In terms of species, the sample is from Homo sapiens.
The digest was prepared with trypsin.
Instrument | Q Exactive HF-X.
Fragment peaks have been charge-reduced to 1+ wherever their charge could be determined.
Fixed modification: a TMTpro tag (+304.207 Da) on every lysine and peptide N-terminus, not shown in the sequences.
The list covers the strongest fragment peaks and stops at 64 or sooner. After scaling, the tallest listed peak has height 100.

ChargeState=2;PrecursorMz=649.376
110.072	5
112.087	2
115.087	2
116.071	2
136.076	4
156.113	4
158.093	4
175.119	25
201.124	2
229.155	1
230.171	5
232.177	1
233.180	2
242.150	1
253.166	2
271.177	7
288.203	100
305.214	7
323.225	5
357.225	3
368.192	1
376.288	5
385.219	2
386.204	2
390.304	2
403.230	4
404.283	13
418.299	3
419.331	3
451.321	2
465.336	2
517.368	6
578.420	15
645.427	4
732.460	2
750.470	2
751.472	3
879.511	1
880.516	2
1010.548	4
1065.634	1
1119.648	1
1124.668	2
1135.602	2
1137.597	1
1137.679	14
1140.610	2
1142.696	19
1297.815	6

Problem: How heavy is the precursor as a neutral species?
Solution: 1296.737 Da; that is (m/z − 1.00728) times 2.

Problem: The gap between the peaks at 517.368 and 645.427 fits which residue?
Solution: Subtraction gives 128.059, which matches the residue mass of glutamine (Q) (128.059).

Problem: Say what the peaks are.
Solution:
y1	175.119
y2	288.203
y3	403.230
b1	404.283
b2	517.368
b3	645.427
b4	732.460
b6	1010.548
y1-NH3	158.093
y2-NH3	271.177
y3-H2O	385.219
y3-NH3	386.204
a1	376.288
int IQ	242.150
imm(R-NH3)	112.087
imm(Y)	136.076
tag ion	305.214

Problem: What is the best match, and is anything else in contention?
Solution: VIQSYN(deam)IR (0.99)

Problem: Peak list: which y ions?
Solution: y1, y2 and y3.